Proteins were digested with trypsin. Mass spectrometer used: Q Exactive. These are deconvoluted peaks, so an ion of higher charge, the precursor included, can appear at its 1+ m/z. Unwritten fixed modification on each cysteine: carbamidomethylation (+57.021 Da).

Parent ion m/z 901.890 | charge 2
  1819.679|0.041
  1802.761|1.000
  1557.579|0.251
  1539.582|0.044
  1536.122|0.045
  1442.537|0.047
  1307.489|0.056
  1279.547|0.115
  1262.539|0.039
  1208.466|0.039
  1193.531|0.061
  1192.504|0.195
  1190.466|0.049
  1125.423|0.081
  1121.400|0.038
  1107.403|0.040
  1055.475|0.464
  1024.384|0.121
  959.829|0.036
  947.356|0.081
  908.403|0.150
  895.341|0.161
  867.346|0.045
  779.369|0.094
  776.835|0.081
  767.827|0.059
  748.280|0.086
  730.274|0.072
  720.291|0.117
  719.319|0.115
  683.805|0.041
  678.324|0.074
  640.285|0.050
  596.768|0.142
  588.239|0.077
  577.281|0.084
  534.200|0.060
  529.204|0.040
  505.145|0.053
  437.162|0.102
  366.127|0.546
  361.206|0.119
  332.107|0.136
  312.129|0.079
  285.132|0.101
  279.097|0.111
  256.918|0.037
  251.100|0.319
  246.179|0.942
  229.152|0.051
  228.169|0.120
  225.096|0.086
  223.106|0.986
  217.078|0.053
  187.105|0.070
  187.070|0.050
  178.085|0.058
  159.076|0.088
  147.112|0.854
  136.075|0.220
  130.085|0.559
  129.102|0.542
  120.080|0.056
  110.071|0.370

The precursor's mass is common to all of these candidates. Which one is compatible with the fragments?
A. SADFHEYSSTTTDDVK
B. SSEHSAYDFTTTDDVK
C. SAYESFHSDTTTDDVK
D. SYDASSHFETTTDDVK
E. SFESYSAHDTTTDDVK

D, peptide SYDASSHFETTTDDVK. Ion types: b and y; matched: 9 for A, 8 for B, 9 for C, 20 for D and 8 for E.

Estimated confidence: high, 99%
Peak identities: parent = 1802.76, a2 = 223.11, y2 = 246.18, y1 = 147.11, y1-NH3 = 130.09, b3 = 366.13, y1-H2O = 129.10, y9 = 1055.48, imm H = 110.07, b2 = 251.10, b14 = 1557.58, imm Y = 136.08, b8 = 895.34, y8 = 908.40, y10^2+ = 596.77, TDD internal = 332.11, b9 = 1024.38, y2-H2O = 228.17, y3 = 361.21, a7 = 720.29, y13^2+ = 719.32, y11 = 1279.55, YD internal = 279.10, b4 = 437.16, HF internal = 285.13, y7 = 779.37, AS internal = 159.08, SH internal = 225.10, b7 = 748.28, y5 = 577.28, b10 = 1125.42, y14^2+ = 776.84, SSH internal = 312.13, y6 = 678.32, b7-H2O = 730.27, y14-H2O^2+ = 767.83, imm F = 120.08, TD internal = 217.08, y2-NH3 = 229.15, y11^2+ = 640.29, DA internal = 187.07, b13 = 1442.54, b14-H2O = 1539.58, y12^2+ = 683.81, y11-NH3 = 1262.54, b11-H2O = 1208.47